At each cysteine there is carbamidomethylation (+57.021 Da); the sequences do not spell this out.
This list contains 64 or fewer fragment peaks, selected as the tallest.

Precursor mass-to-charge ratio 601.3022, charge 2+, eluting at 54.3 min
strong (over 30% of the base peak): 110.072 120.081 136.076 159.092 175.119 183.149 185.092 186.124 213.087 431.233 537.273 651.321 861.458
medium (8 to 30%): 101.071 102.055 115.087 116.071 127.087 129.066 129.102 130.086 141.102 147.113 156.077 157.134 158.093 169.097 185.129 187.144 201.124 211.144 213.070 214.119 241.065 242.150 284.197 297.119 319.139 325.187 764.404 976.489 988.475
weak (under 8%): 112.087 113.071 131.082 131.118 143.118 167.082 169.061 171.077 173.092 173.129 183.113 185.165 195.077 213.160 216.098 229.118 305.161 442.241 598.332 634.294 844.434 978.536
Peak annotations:
175.119,y1 +R
537.273,y4 +SQF
651.321,y5 +N
764.404,y6 +L
861.458,y7 +P
431.233,y7^2+
976.489,y8 +D
129.066,b2 +GA
158.093,y1-NH3
305.161,y2-NH3
634.294,y5-NH3
844.434,y7-NH3
101.071,a2
325.187,internal PLN
112.087,R-NH3 immonium
120.081,F immonium
Candidate sequences:
- GAPDPLNSQFR, near certain
Modified residues: none; Explained intensity: 38%; Neutral mass: 1200.590 Da; Order not shown by the fragments: G1-A2, S8-F10

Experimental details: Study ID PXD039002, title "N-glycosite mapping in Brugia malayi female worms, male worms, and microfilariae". This one is from Brugia malayi. The study maps N-linked glycosylation sites across the proteome of the filarial parasite Brugia malayi at three host stages: adult female worms, adult male worms and microfilariae. Tryptic peptides were deglycosylated with PNGase F in 18O water, either without enrichment (total) or after Fbs1-GYR enrichment of N-glycopeptides. Each stage sample was a pooled lysate analysed in technical triplicate. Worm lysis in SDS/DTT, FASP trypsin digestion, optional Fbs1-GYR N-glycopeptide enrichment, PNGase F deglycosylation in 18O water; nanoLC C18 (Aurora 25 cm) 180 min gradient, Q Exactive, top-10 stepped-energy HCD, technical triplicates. Sample conditions: material: microfilariae; time: microfilariae; treatment: PNGase F deglycosylation in 18O water; extract: total tryptic peptides (no enrichment). The enzyme used for digestion was trypsin. The measurements used Q Exactive as the mass spectrometer and HCD for fragmentation.